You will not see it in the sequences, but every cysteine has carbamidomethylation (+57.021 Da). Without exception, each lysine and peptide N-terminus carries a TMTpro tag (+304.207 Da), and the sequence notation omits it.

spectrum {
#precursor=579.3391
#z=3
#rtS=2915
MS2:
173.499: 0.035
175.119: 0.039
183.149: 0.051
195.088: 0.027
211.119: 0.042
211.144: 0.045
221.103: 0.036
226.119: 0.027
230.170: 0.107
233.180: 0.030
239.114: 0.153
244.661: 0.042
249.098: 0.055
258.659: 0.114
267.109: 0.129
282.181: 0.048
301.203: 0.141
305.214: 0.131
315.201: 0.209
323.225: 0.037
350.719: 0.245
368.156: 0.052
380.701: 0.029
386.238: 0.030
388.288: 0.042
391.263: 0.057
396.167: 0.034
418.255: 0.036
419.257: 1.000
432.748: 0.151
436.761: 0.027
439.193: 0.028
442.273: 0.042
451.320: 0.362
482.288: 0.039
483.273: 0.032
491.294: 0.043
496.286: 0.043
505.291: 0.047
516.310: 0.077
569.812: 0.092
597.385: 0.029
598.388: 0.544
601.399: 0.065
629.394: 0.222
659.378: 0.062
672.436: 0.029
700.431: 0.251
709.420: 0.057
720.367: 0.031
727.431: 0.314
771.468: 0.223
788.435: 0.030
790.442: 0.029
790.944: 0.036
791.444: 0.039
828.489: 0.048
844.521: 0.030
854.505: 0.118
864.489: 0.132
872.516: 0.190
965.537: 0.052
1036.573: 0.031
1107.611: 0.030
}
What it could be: {"NPLAATHEFK": "99%"}
Elemental formula: C67[13C]14H128N16[15N]4O21 | Mass error: +2.3 ppm | Intensity explained: 75% | Bonds covered: 9 of 9 | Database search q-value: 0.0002 | Source protein: Zinc finger CCCH-type containing 7B (Zc3h7b, A0ABK0L6W0) | Residues: 424-433 | Neutral mass: 1734.995 Da | Order not shown by the fragments: none
Peak identities:
183.149 internal PL-28
211.119 internal TH-28
211.144 internal PL
221.103 internal TH-18
239.114 internal TH
249.098 internal HE-18
267.109 internal HE
282.181 internal PLA
305.214 cleaved tag
368.156 internal THE
391.263 a1
419.257 b1
432.748 y4^2
439.193 internal ATHE
451.320 y1
483.273 y5^2
496.286 b7-18^2
505.291 b7^2
516.310 b2
569.812 b8^2
598.388 y2
601.399 a3
629.394 b3
659.378 y9^2
672.436 a4
700.431 b4
709.420 y3-18
727.431 y3
771.468 b5
844.521 a6
854.505 b6-18
864.489 y4
872.516 b6
965.537 y5
1036.573 y6
1107.611 y7

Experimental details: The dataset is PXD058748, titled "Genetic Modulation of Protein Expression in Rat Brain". Derived from Rattus norvegicus. Conditions of this sample: material: whole brain. The enzyme used for digestion was trypsin. The instrument in this experiment was Orbitrap Fusion; ions were fragmented by HCD.